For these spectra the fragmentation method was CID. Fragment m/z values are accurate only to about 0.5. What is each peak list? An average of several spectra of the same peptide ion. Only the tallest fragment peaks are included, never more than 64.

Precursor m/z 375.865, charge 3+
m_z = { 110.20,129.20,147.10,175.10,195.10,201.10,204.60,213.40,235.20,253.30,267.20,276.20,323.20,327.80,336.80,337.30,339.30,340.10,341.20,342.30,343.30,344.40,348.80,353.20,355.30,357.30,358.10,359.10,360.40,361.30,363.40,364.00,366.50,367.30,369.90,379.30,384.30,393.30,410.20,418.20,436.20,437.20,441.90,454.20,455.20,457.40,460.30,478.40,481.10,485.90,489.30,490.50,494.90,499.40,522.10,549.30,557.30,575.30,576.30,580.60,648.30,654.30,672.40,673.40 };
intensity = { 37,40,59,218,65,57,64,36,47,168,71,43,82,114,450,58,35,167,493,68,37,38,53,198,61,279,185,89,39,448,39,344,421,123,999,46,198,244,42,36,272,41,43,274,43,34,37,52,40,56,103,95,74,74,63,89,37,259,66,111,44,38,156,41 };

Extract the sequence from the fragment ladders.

With a charge of 3+, the precursor at m/z 375.865 amounts to 1124.573 Da as a neutral molecule.

y series, reading in from the C-terminus, initial value water plus a proton (19.018):
y1 147.10: +128.08 = K/Q
y3 341.20: +194.10 = possibly G + H, or P + P (order not shown)
y ion 575.30: +234.10 = a stretch that the mass alone does not identify
y ion 672.40: +97.10 = P
Spacing between the final y ion and MH+: 453.18 = a stretch that the mass alone does not identify

The b-ion series, read from the N-terminus, with a start of 1.007 (one proton):
b2 195.10: +194.09 = possibly G + H, or P + P (order not shown)
b4 353.20: +158.10 = possibly A + S, or G + T (order not shown)
b5 454.20: +101.00 = T
b7 648.30: +194.10 = possibly G + H, or P + P (order not shown)

Given the precursor mass, the b ion at 648.30 and the y ion at 575.30 break bonds that are 97.01 apart: P
Given the precursor mass, the b ion at 648.30 and the y ion at 341.20 break bonds that are 137.09 apart: H

Partial sequence: <gap 194.09><gap 158.10>TPPH<gap 194.10>(K/Q).

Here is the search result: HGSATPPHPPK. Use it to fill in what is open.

194.09: HG, 194.080 by calculation
158.10: SA, 158.069 by calculation
194.10: PP, 194.106 by calculation
Its calculated mass is 1124.573 Da, and the precursor gives 1124.573.

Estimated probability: 0.99
Identified fragments:
* 147.10 = y1
* 195.10 = b2
* 323.20 = y3-H2O
* 336.80 = y6²⁺
* 341.20 = y3
* 353.20 = b4
* 369.90 = prec-H2O³⁺
* 384.30 = b8-H2O²⁺
* 393.30 = b8²⁺
* 436.20 = b5-H2O
* 437.20 = b5-H2O+i
* 454.20 = b5
* 455.20 = b5+i
* 460.30 = y4-H2O
* 494.90 = y10²⁺
* 575.30 = y5
* 576.30 = y5+i
* 648.30 = b7
* 672.40 = y6
* 673.40 = y6+i